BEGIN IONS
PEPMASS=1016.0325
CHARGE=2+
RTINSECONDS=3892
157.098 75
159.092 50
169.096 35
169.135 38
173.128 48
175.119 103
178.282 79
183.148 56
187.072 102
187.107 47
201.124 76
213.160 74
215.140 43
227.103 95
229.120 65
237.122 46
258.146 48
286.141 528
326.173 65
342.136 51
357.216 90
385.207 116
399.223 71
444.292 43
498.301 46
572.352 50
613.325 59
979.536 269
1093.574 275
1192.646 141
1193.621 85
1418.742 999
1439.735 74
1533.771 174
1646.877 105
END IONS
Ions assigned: no ion series assigned
Likeliest peptide: unidentified

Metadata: The sample was digested using trypsin. Data acquired on Orbitrap Fusion Lumos.